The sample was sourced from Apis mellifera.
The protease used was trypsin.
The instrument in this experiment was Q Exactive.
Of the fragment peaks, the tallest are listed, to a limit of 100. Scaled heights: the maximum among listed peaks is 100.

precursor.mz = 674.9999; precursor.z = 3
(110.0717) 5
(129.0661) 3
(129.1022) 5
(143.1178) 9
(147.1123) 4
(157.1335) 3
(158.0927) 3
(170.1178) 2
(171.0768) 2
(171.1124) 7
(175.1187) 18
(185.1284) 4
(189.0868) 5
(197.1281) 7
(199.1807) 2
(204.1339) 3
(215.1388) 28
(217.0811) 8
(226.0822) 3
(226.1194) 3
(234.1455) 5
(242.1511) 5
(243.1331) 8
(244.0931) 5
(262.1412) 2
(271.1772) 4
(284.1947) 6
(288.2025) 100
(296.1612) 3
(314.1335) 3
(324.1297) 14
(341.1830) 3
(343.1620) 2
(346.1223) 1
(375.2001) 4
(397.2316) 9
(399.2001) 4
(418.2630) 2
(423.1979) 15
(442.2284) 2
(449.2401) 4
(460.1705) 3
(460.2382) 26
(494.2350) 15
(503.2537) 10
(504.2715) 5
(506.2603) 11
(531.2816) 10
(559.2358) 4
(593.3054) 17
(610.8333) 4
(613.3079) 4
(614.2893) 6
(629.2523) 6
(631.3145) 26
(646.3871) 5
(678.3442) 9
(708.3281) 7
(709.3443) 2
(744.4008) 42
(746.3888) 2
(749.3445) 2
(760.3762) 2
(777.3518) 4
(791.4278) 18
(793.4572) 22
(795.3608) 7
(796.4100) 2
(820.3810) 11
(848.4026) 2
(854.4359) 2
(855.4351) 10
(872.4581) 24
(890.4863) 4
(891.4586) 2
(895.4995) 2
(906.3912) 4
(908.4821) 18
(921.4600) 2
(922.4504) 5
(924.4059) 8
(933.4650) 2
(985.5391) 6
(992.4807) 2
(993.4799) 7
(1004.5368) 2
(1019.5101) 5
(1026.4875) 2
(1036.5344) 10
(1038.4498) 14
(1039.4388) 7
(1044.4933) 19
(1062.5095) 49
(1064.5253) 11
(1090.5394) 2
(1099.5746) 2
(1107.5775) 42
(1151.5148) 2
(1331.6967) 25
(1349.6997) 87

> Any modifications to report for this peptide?
None to report.

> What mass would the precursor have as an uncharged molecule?
2021.978 Da, calculated as (m/z − 1.00728) × 3.

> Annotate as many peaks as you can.
y6 744.4008, y5 631.3145, y7 872.4581, y1 175.1187, b6 593.3054, b5 494.2350, b4 423.1979, b3 324.1297, b10 1038.4498, y4 503.2537, y7-NH3 855.4351, b9 924.4059, b8 795.3608, b7 708.3281, y8 985.5391, y5-NH3 614.2893, imm(H) 110.0717, y3 375.2001, b9-H2O 906.3912, y5-H2O 613.3079, b8-H2O 777.3518, y1-NH3 158.0927, y7-H2O 854.4359, y9 1099.5746

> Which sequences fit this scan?
- DAHVAVDSENLQLQQAER (prob. 99%)

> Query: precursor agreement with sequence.
Error in ppm: +0.6 (calculated m/z 674.9995).